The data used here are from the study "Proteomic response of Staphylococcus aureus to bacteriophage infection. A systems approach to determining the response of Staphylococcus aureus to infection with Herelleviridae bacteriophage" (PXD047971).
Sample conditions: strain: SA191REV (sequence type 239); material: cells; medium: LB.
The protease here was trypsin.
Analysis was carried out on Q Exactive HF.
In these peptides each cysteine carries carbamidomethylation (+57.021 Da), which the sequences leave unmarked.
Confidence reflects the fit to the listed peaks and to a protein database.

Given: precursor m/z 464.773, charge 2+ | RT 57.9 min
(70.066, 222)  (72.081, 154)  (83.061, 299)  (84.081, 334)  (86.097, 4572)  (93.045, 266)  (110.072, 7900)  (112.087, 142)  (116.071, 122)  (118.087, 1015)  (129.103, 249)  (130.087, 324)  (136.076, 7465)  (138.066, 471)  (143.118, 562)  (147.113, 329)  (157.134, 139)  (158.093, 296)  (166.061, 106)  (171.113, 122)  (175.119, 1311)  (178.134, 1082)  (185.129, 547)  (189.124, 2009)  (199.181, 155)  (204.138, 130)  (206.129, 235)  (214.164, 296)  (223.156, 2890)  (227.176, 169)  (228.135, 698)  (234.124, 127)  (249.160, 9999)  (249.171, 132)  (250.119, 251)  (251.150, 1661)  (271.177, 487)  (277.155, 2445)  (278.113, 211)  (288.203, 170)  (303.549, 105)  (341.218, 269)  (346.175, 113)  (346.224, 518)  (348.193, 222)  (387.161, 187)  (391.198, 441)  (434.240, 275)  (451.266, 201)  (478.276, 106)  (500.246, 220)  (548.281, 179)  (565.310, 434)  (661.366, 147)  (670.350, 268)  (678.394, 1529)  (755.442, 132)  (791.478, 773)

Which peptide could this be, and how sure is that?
{"HLLNYLR": "confident"}

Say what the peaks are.
imm L/I (86.097), imm H (110.072), imm R-NH3 (112.087), imm Y (136.076), y1-NH3 (158.093), y1 (175.119), internal-LL-CO (199.181), a2 (223.156), internal-LL (227.176), internal-LN (228.135), internal-YL-CO (249.160), internal-NY-CO (250.119), b2 (251.150), y2-NH3 (271.177), internal-YL (277.155), internal-NY (278.113), y2 (288.203), internal-LLN (341.218), b3-H2O (346.224), internal-LNY (391.198), y3-NH3 (434.240), y3 (451.266), b4 (478.276), y4-NH3 (548.281), y4 (565.310), y5-NH3 (661.366), y5 (678.394), y6 (791.478)

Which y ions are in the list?
y1, y2, y3, y4, y5 and y6.